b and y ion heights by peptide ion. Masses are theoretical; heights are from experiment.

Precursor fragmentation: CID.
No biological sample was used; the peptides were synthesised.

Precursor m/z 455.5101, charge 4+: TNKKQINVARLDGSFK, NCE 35
147.113; 0.062 y1
158.101; 0.005 b4^3+
191.110; 0.004 y3^2+
216.098; 0.105 b2
219.621; 0.010 y4^2+
236.648; 0.011 b4^2+
238.482; 0.008 b6^3+
276.496; 0.026 b7^3+
277.134; 0.017 y5^2+
294.181; 0.033 y2
298.500; 0.016 y8^3+
309.519; 0.050 b8^3+
331.522; 0.027 y9^3+
333.198; 0.014 b9^3+
333.676; 0.014 y6^2+
344.193; 0.048 b3
357.219; 0.117 b6^2+
369.537; 0.041 y10^3+
381.213; 0.027 y3
385.232; 0.077 b10^3+
407.231; 0.078 y11^3+
414.240; 0.070 b7^2+
438.235; 0.447 y4
447.246; 1.000 y8^2+
449.917; 0.001 y12^3+
461.269; 0.189 b12^3+
463.775; 0.027 b8^2+
472.288; 0.049 b4
480.276; 0.032 b13^3+
492.616; 0.486 y13^3+
496.780; 0.502 y9^2+
499.293; 0.352 b9^2+
509.286; 0.249 b14^3+
553.801; 0.771 y10^2+
558.309; 0.145 b15^3+
573.328; 0.649 y15^3+
577.344; 0.459 b10^2+
600.346; 0.080 b5
610.343; 0.414 y11^2+
666.346; 0.089 y6
674.373; 0.180 y12^2+
691.399; 0.032 b12^2+
713.430; 0.048 b6
719.910; 0.047 b13^2+
738.420; 0.231 y13^2+
763.426; 0.646 b14^2+
822.447; 0.006 y7
827.473; 0.003 b7
859.489; 0.002 y15^2+
893.484; 0.018 y8
926.542; 0.006 b8
992.552; 0.003 y9
1106.595; 0.003 y10
1153.680; 0.001 b10
1219.679; 0.002 y11

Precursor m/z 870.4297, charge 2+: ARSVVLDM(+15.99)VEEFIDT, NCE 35
315.178; 0.008 b3
348.177; 0.024 y3
371.216; 0.003 b7^2+
414.246; 0.053 b4
494.268; 0.006 b9^2+
495.245; 0.069 y4
513.314; 0.153 b5
558.790; 0.016 b10^2+
623.311; 0.100 b11^2+
624.288; 0.093 y5
626.398; 0.192 b6
696.845; 0.896 b12^2+
741.425; 0.105 b7
753.330; 0.878 y6
753.387; 0.878 b13^2+
810.901; 1.000 b14^2+
834.911; 0.026 y14^2+
852.399; 0.147 y7
888.461; 0.055 b8
987.529; 0.187 b9
999.434; 0.028 y8
1114.461; 0.053 y9
1116.572; 0.229 b10
1227.545; 0.069 y10
1245.614; 0.314 b11
1326.613; 0.028 y11
1392.683; 0.289 b12
1425.682; 0.002 y12
1505.767; 0.104 b13
1512.714; 0.005 y13
1620.794; 0.001 b14

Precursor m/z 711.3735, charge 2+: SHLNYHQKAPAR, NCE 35
225.098; 0.313 b2
246.156; 0.024 y2
338.182; 0.299 b3
343.209; 0.475 y3
414.246; 0.578 y4
452.225; 0.141 b4
542.341; 0.520 y5
588.799; 0.018 b10^2+
599.328; 0.929 y10^2+
615.289; 0.407 b5
624.318; 0.053 b11^2+
667.857; 0.409 y11^2+
670.399; 0.482 y6
752.347; 0.263 b6
807.458; 1.000 y7
880.406; 0.356 b7
970.522; 0.590 y8
1008.501; 0.353 b8
1079.538; 0.385 b9
1084.565; 0.932 y9
1197.649; 0.453 y10
1247.628; 0.050 b11

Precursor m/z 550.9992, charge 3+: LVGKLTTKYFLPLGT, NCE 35
177.087; 0.024 y2
213.160; 0.051 b2
270.181; 0.003 b3
290.171; 0.001 y3
357.231; 0.001 b7^2+
387.224; 0.096 y4
398.276; 0.006 b4
421.279; 0.061 b8^2+
469.771; 0.001 y8^2+
500.308; 0.042 y5
502.811; 0.061 b9^2+
511.360; 0.085 b5
520.295; 0.001 y9^2+
576.345; 0.100 b10^2+
612.408; 0.013 b6
627.361; 0.001 y11^2+
632.887; 0.313 b11^2+
647.376; 0.005 y6
681.413; 0.047 b12^2+
713.456; 0.019 b7
719.919; 0.087 y13^2+
737.955; 1.000 b13^2+
766.466; 0.190 b14^2+
769.453; 0.005 y14^2+
810.440; 0.005 y7
841.551; 0.045 b8
1004.614; 0.001 b9
1039.582; 0.001 y9
1140.630; 0.001 y10
1151.682; 0.002 b10
1264.766; 0.002 b11
1361.819; 0.001 b12

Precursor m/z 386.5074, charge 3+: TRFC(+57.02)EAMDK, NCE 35
131.574; 0.011 y2^2+
147.113; 0.108 y1
197.094; 0.024 y3^2+
203.116; 0.042 b3^2+
232.612; 0.116 y4^2+
258.156; 0.293 b2
262.140; 0.152 y2
283.131; 0.161 b4^2+
297.134; 0.048 y5^2+
347.652; 0.429 b5^2+
377.149; 1.000 y6^2+
383.171; 0.005 b6^2+
393.180; 0.384 y3
405.224; 0.108 b3
448.691; 0.123 b7^2+
450.683; 0.373 y7^2+
464.217; 0.566 y4
506.205; 0.108 b8^2+
528.734; 0.237 y8^2+
565.255; 0.103 b4
593.260; 0.190 y5
694.298; 0.085 b5
753.291; 0.018 y6
765.335; 0.018 b6
896.375; 0.002 b7
900.359; 0.001 y7

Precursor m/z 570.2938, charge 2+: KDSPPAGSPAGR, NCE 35
175.119; 0.013 y1
232.140; 0.009 y2
244.129; 0.114 b2
303.178; 0.014 y3
331.161; 0.114 b3
356.690; 0.115 y8^2+
400.230; 0.160 y4
405.217; 1.000 y9^2+
428.214; 0.064 b4
448.733; 0.118 y10^2+
454.727; 0.021 b10^2+
483.238; 0.010 b11^2+
487.262; 0.074 y5
525.267; 0.053 b5
544.284; 0.233 y6
596.304; 0.030 b6
615.321; 0.085 y7
653.325; 0.028 b7
712.374; 0.523 y8
740.357; 0.081 b8
809.426; 0.626 y9
896.458; 0.560 y10
908.447; 0.023 b10
965.469; 0.027 b11
1011.485; 0.427 y11

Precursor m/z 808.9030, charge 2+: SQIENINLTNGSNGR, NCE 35
232.140; 0.019 y2
329.182; 0.100 b3
346.183; 0.070 y3
353.167; 0.006 y7^2+
433.215; 0.087 y4
458.225; 0.094 b4
490.237; 0.297 y5
523.273; 0.005 y10^2+
572.267; 0.089 b5
580.294; 0.018 y11^2+
604.280; 0.450 y6
644.816; 0.027 y12^2+
685.352; 0.455 b6
701.358; 0.353 y13^2+
705.327; 0.764 y7
765.387; 0.091 y14^2+
799.394; 0.843 b7
818.411; 0.303 y8
912.479; 0.361 b8
932.454; 1.000 y9
1013.526; 0.215 b9
1045.538; 0.193 y10
1127.569; 0.129 b10
1159.581; 0.323 y11
1184.591; 0.038 b11
1271.623; 0.096 b12
1288.624; 0.211 y12
1385.666; 0.060 b13
1401.708; 0.092 y13
1442.687; 0.037 b14

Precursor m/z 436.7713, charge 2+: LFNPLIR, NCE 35
175.119; 0.029 y1
249.674; 0.007 y4^2+
261.160; 0.369 b2
288.203; 0.018 y2
306.695; 0.089 y5^2+
375.203; 0.212 b3
380.229; 0.014 y6^2+
401.287; 0.011 y3
472.255; 0.002 b4
498.340; 0.480 y4
585.340; 0.009 b5
612.383; 1.000 y5
698.424; 0.023 b6
759.451; 0.047 y6

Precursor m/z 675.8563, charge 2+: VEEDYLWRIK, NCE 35
229.118; 0.223 b2
260.197; 0.070 y2
358.161; 0.060 b3
358.234; 0.060 y5^2+
416.298; 0.325 y3
439.766; 0.139 y6^2+
473.188; 0.197 b4
497.279; 0.168 y7^2+
546.261; 0.091 b8^2+
561.801; 1.000 y8^2+
602.377; 0.737 y4
602.803; 0.737 b9^2+
626.322; 0.406 y9^2+
636.251; 0.095 b5
715.461; 0.455 y5
749.335; 0.114 b6
878.525; 0.786 y6
935.415; 0.059 b7
993.552; 0.343 y7
1091.516; 0.262 b8
1122.594; 0.395 y8
1204.600; 0.257 b9
1251.637; 0.037 y9

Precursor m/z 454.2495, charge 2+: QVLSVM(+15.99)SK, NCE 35
147.113; 0.019 y1
228.134; 0.158 b2
234.145; 0.096 y2
240.628; 0.005 y4^2+
284.144; 0.005 y5^2+
340.686; 0.560 y6^2+
341.218; 0.560 b3
381.180; 0.974 y3
390.220; 0.044 y7^2+
428.250; 0.018 b4
480.249; 0.527 y4
527.319; 0.004 b5
567.281; 1.000 y5
674.354; 0.006 b6
680.365; 0.590 y6
761.386; 0.011 b7
779.433; 0.013 y7

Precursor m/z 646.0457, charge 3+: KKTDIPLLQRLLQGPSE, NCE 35
235.092; 0.013 y2
237.140; 0.003 b4^2+
257.197; 0.005 b2
332.145; 0.032 y3
342.208; 0.007 b6^2+
358.245; 0.003 b3
389.167; 0.168 y4
398.750; 0.015 b7^2+
450.251; 0.005 y8^2+
455.292; 0.029 b8^2+
473.272; 0.011 b4
514.280; 0.011 y9^2+
517.225; 0.124 y5
519.321; 0.014 b9^2+
586.356; 0.030 b5
597.372; 0.167 b10^2+
627.364; 0.028 y11^2+
630.309; 0.038 y6
653.914; 0.014 b11^2+
675.891; 0.013 y12^2+
683.409; 0.005 b6
710.456; 0.406 b12^2+
732.433; 0.018 y13^2+
743.393; 0.027 y7
774.485; 1.000 b13^2+
789.946; 0.018 y14^2+
796.493; 0.012 b7
802.996; 0.113 b14^2+
840.470; 0.021 y15^2+
851.522; 0.038 b15^2+
895.038; 0.200 b16^2+
899.495; 0.019 y8
904.517; 0.101 y16^2+
909.577; 0.006 b8
1027.553; 0.012 y9
1037.635; 0.002 b9
1140.637; 0.003 y10
1193.736; 0.001 b10
1253.721; 0.001 y11
1419.905; 0.001 b12
1604.985; 0.001 b14

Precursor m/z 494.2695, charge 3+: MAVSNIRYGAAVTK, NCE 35
147.113; 0.002 y1
203.085; 0.211 b2
245.155; 0.001 y5^2+
248.160; 0.008 y2
273.666; 0.001 y6^2+
302.153; 0.073 b3
347.229; 0.003 y3
355.198; 0.002 y7^2+
386.710; 0.015 b7^2+
389.185; 0.008 b4
418.266; 0.005 y4
433.248; 0.026 y8^2+
468.242; 0.010 b8^2+
489.303; 0.001 y5
489.790; 0.001 y9^2+
496.753; 0.001 b9^2+
503.228; 0.004 b5
532.271; 0.004 b10^2+
546.812; 0.063 y10^2+
567.790; 0.007 b11^2+
616.312; 0.005 b6
617.324; 0.006 b12^2+
667.848; 0.008 b13^2+
675.380; 1.000 y13^2+
709.388; 0.021 y7
772.413; 0.004 b7
865.489; 0.001 y8
935.477; 0.001 b8
978.573; 0.001 y9
992.498; 0.001 b9
1063.535; 0.001 b10
1092.616; 0.001 y10
1134.572; 0.001 b11
1179.648; 0.001 y11
1233.641; 0.001 b12

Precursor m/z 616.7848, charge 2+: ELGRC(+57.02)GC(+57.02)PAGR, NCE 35
175.119; 0.017 y1
232.140; 0.027 y2
243.134; 0.019 b2
300.155; 0.007 b3
303.178; 0.017 y3
309.145; 0.014 y6^2+
337.158; 0.013 b6^2+
389.160; 0.013 y7^2+
400.230; 0.193 y4
417.173; 0.043 b7^2+
456.257; 0.065 b4
465.700; 0.020 b8^2+
467.211; 0.012 y8^2+
495.721; 0.064 y9^2+
529.729; 0.020 b10^2+
552.263; 1.000 y10^2+
560.261; 0.120 y5
673.309; 0.017 b6
777.313; 0.202 y7
833.339; 0.091 b7
930.392; 0.037 b8
933.414; 0.004 y8
990.436; 0.004 y9
1001.429; 0.037 b9
1058.451; 0.099 b10

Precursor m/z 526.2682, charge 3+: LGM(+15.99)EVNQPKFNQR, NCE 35
152.092; 0.001 y2^2+
171.113; 0.026 b2
175.119; 0.004 y1
209.114; 0.001 y3^2+
282.648; 0.004 y4^2+
303.178; 0.003 y2
318.148; 0.028 b3
395.222; 0.070 y6^2+
417.220; 0.010 y3
447.191; 0.042 b4
459.251; 0.013 y7^2+
507.258; 0.005 b9^2+
516.273; 0.249 y8^2+
546.259; 0.025 b5
564.289; 0.021 y4
565.807; 0.346 y9^2+
580.792; 0.003 b10^2+
630.328; 0.690 y10^2+
660.302; 0.010 b6
692.384; 0.006 y5
701.843; 0.028 b12^2+
703.846; 0.489 y11^2+
732.357; 1.000 y12^2+
788.361; 0.008 b7
789.437; 0.036 y6
885.413; 0.001 b8
917.495; 0.002 y7
1013.508; 0.001 b9
1031.538; 0.001 y8
1130.607; 0.001 y9